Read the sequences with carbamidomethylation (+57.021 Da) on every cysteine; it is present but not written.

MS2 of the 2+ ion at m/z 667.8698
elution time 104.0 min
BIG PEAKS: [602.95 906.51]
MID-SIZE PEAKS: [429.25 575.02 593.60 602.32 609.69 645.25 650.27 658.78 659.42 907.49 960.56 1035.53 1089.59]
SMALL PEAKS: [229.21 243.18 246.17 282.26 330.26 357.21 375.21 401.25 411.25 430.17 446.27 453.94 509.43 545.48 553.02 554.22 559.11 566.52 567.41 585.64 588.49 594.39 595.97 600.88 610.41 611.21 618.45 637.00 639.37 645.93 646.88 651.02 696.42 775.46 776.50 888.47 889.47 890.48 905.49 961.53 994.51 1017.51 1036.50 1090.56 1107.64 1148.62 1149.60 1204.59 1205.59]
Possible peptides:
1) VSLEPIHLAENL | near certain
Matched intensity: 59% | From protein: Cadherin-16 (CDH16, O75309) | Organism: Homo sapiens | Neutral mass: 1333.725 Da | Order not shown by the fragments: P5-I6
What each peak is:
906.51 → y8
602.32 → b11++
1089.59 → b10
907.49 → y8 13C
575.02 → y10++
429.25 → b4
960.56 → b9
1035.53 → y9
658.78 → precursor-H2O++
1090.56 → b10 13C
889.47 → b8
696.42 → y6
776.50 → b7
282.26 → b3-H2O
559.11 → y5
961.53 → b9 13C
639.37 → b6
618.45 → y11++
1148.62 → y10
246.17 → y2
1036.50 → y9 13C
401.25 → a4
430.17 → b4 13C
229.21 → y2-NH3
453.94 → y8++
890.48 → b8 13C
375.21 → y3
1017.51 → y9-H2O
411.25 → b4-H2O
888.47 → y8-H2O
1149.60 → y10 13C
357.21 → y3-H2O
446.27 → y4

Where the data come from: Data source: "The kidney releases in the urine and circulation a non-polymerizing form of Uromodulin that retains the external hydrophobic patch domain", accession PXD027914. Organism: Homo sapiens. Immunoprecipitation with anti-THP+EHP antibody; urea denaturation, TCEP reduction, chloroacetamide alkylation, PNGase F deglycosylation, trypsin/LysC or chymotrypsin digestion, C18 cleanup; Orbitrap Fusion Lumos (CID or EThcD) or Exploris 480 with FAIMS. Sample details: method: Orbitrap Fusion Lumos, chymotrypsin digest, CID. The peptides result from digestion with chymotrypsin. Ions fragmented via CID. Fragment tolerance: 0.5 m/z.